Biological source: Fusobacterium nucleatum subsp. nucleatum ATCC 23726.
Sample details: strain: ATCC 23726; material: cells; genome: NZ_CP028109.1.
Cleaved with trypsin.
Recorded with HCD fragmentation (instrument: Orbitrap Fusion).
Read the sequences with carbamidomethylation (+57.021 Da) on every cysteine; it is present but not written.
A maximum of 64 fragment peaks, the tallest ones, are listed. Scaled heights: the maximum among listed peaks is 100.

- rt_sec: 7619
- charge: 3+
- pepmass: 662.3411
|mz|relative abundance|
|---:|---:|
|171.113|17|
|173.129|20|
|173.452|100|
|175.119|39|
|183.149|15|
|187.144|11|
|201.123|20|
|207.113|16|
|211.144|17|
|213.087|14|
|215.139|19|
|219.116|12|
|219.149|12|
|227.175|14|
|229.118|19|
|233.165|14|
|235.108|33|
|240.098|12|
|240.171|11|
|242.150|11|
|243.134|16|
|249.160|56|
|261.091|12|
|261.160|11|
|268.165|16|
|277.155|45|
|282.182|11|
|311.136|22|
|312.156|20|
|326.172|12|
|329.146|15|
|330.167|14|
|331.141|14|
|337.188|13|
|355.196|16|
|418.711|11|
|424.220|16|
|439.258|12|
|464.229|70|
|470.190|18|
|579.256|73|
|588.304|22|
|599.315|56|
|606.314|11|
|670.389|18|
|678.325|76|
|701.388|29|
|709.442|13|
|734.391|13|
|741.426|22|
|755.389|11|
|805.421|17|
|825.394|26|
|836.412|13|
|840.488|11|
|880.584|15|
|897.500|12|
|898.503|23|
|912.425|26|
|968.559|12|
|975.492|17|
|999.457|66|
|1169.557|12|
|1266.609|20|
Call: YLVETIPGISSFVDMASR [0.99]
Formula: C89H141N21O28S; Share of listed intensity explained: 44%; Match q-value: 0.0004; Organism: Fusobacterium nucleatum; Precursor neutral mass: 1984.001 Da
Peaks accounted for: y1+ 175.119, a2+ 249.160, int(IPG) 268.165, b2+ 277.155, int(VET-H2O) 312.156, int(VET) 330.167, int(PGIS) 355.196, y4+ 464.229, y5+ 579.256, b5-H2O+ 588.304, b5+ 606.314, y6+ 678.325, b6-H2O+ 701.388, y7+ 825.394, y8+ 912.425, y9+ 999.457, y11+ 1169.557, y12+ 1266.609